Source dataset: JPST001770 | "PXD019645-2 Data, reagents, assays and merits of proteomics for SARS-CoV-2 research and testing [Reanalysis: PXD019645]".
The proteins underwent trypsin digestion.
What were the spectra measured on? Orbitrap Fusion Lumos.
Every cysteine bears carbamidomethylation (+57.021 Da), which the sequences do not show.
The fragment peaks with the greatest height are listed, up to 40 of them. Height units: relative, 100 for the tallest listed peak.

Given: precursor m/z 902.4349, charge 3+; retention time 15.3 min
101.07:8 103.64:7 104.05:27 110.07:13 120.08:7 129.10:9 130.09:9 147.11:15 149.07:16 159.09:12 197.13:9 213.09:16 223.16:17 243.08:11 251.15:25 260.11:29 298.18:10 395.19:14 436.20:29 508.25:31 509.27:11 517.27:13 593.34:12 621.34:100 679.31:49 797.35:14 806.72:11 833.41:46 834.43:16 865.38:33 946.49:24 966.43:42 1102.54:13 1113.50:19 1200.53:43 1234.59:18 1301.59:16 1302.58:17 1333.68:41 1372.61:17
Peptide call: HLQEIPDLSSNVATSFTWGWDSSK (confident)
Mods: none | Calculated monoisotopic mass: 2704.2769 Da | Error: +2.2 ppm | Intensity explained: 78% | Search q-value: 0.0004 | Neutral mass: 2704.283 Da | Order not fixed by the main ion series: H1-L2, Q3-E4, P6-D7, S10-N11, G19-W20, D21-S23
Fragment matches: imm. Q at 101.07, imm. H at 110.07, imm. F at 120.08, y(1)-H2O at 129.10, y(1)-NH3 at 130.09, y(1) at 147.11, imm. W at 159.09, PD internal at 213.09, a(2) at 223.16, b(2) at 251.15, y(4) at 436.20, b(4) at 508.25, b(9)++ at 517.27, a(5) at 593.34, b(5) at 621.34, y(6) at 679.31, b(7) at 833.41, y(7) at 865.38, b(8) at 946.49, y(8) at 966.43, b(10)-H2O at 1102.54, y(9) at 1113.50, y(10) at 1200.53, b(11) at 1234.59, y(11) at 1301.59, b(12) at 1333.68, y(12) at 1372.61